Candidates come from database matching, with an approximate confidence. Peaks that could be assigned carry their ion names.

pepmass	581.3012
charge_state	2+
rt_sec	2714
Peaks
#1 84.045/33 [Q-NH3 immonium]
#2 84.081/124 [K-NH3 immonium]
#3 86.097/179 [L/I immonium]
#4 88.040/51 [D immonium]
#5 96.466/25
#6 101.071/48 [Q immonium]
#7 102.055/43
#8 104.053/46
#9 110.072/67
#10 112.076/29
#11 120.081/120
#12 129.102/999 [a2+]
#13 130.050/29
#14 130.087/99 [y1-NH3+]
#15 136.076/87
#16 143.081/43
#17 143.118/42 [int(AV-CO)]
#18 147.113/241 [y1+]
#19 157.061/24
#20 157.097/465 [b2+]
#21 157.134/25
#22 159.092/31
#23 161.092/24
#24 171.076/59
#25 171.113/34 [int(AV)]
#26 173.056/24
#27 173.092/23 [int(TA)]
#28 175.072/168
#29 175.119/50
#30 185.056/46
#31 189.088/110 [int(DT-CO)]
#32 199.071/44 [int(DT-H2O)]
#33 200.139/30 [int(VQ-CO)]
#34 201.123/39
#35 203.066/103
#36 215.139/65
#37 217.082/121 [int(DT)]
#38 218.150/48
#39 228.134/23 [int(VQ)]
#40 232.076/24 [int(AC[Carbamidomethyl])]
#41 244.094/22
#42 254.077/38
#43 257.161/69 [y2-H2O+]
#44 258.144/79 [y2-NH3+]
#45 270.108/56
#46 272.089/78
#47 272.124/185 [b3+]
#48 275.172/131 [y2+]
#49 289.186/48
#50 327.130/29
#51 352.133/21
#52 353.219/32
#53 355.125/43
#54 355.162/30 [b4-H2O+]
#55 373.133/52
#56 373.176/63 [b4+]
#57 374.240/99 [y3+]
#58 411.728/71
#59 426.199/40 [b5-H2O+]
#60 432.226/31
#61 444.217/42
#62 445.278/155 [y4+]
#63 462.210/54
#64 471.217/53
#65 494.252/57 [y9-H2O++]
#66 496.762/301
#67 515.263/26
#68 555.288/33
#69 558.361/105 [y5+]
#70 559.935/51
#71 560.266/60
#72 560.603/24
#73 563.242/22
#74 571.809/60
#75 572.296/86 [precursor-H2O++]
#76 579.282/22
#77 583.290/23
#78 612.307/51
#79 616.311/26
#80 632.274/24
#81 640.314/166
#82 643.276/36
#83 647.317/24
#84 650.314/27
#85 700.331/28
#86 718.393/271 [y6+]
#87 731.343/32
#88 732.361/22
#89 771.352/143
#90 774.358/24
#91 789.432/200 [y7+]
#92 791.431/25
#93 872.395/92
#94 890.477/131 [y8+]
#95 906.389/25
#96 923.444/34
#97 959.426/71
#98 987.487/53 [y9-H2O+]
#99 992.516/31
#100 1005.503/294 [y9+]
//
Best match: GVDTAC[Carbamidomethyl]IAVQK - 0.99
Molecular formula: C48H84N14O17S; Theoretical neutral mass: 1160.5860 Da; Precursor error: +1.6 ppm; Bonds covered: 9 of 10; Taxon: Pristionchus pacificus; Measured neutral mass: 1160.588 Da; Residues the ladder does not order: G1-V2

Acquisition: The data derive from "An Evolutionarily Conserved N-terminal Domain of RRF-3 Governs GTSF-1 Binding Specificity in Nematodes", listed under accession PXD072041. Species listed for the study: Caenorhabditis briggsae and Pristionchus pacificus. The sample: material: whole animals (gravid adults); genotype: wild type; treatment: IgG control (rabbit IgG); time: adult; extract: immunoprecipitation. Enzyme: trypsin. Precursors were fragmented using HCD; instrument: Q Exactive Plus.